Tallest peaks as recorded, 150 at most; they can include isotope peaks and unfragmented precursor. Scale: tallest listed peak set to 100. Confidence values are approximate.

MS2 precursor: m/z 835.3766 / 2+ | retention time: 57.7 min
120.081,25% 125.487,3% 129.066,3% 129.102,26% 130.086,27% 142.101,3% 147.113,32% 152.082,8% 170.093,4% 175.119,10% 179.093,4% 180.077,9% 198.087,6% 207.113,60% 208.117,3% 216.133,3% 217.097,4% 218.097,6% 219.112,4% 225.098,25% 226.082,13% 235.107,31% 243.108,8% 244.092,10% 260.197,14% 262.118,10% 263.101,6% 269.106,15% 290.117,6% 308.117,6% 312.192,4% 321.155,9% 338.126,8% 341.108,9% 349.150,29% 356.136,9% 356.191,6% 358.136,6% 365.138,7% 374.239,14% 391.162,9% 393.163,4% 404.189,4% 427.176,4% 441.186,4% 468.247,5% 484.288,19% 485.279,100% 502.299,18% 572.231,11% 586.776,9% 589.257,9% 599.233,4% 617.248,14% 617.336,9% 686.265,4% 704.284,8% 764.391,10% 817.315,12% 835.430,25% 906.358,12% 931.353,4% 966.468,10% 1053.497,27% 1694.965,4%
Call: SFNMHSMAFDQNLK
Chance of being right: 0.99
Modifications: none; Calculated mass: 1668.7388 Da; Mass error: -0.1 ppm; Backbone bonds with an ion: 9 of 13; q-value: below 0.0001; Source protein: D-3-phosphoglycerate dehydrogenase (BG04_4795, A0A0B6AKI6); Location: 47-60; Protein's organism: Priestia megaterium; Precursor neutral mass: 1668.739 Da; Residues the ladder does not order: S1-F2, M4-H5, M7-A8, F9-D10
Peak labels: 120.08 = imm. F, 129.10 = y1-H2O, 130.09 = y1-NH3, 147.11 = y1, 207.11 = a2, 208.12 = a2 13C, 217.10 = b2-H2O, 219.11 = int. AF, 225.10 = int. HS, 235.11 = b2, 243.11 = int. QN, 244.09 = int. DQ, 260.20 = y2, 262.12 = int. FN, 263.10 = int. FD, 269.11 = int. MH, 290.12 = int. SMA, 321.16 = a3, 338.13 = int. MHS-H2O, 349.15 = b3, 356.14 = int. MHS, 356.19 = int. QNL, 358.14 = int. DQN, 374.24 = y3, 391.16 = int. FDQ, 427.18 = int. HSMA, 484.29 = y4-H2O, 502.30 = y4, 586.78 = y10-H2O++, 589.26 = a5, 599.23 = b5-H2O, 617.25 = b5, 686.27 = b6-H2O, 704.28 = b6, 764.39 = y6, 817.32 = b7-H2O, 906.36 = b8, 966.47 = y8, 1053.50 = y9

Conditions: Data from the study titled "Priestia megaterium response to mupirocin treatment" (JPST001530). Source species: Priestia megaterium NBRC 15308 = ATCC 14581. Peptides were produced with trypsin as the protease. Acquisition was done on Q Exactive.